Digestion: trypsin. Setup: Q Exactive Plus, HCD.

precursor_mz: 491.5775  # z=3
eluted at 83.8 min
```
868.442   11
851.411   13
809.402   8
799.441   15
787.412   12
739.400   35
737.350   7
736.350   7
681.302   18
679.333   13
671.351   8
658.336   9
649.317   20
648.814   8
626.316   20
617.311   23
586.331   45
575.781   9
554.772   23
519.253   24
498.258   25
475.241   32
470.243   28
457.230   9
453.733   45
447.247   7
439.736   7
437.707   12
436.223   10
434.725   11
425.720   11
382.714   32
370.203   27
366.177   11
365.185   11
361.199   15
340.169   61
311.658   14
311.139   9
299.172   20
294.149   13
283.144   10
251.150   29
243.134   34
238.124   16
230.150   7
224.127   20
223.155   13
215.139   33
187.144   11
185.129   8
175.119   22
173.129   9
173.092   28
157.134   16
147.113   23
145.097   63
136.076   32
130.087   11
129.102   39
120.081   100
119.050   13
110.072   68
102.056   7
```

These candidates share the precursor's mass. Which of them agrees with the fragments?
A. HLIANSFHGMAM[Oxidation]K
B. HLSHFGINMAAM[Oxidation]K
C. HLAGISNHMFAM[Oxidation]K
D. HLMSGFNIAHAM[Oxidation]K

Option B. Ion types: b and y; matched: 5 for A, 15 for B, 5 for C and 5 for D.

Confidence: near certain
Labelled peaks: 147.113 y1 +K | 294.149 y2 +M[Oxidation] | 365.185 y3 +A | 436.223 y4 +A | 681.302 y6 +NM | 851.411 y8 +GI | 251.150 b2 +HL | 475.241 b4 +SH | 238.124 b4++ | 311.658 b5++ +F | 679.333 b6 +G | 340.169 b6++ | 453.733 b8++ +IN | 519.253 b9++ +M | 554.772 b10++ +A | 129.102 y1-H2O | 130.087 y1-NH3 | 230.150 y2-CH4SO | 617.311 y6-CH4SO | 787.412 y8-CH4SO | 457.230 b4-H2O | 223.155 a2 | 447.247 a4 | 470.243 precursor-CH4SO+++ | 110.072 Imm-H | 120.081 Imm-F